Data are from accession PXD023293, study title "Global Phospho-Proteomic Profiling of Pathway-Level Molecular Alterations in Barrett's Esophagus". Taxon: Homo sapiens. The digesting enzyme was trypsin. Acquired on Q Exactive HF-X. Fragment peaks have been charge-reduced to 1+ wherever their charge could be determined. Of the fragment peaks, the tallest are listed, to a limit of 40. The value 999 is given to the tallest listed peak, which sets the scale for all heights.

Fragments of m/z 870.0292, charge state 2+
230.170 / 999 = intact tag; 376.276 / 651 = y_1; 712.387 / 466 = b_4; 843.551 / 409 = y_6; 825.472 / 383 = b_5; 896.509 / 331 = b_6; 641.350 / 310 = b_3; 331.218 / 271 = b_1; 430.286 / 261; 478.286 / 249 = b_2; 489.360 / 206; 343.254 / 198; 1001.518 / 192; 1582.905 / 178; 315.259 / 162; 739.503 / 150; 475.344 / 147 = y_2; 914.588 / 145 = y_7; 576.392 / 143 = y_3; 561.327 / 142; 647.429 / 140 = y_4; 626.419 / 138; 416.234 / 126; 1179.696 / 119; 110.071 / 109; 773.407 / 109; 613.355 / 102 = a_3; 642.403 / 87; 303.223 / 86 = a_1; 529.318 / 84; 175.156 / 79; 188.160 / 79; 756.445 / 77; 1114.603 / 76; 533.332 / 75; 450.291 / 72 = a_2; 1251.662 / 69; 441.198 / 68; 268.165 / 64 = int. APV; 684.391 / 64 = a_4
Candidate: [+229.1629]-TFYALAPVATVK[+229.1629]
Confidence: confident
Calculated mass: 1738.0435 Da; Backbone bonds with an ion: 10 of 11; Organism: Homo sapiens; Observed mass: 1738.044 Da; Stretches of unproven order: P7-V8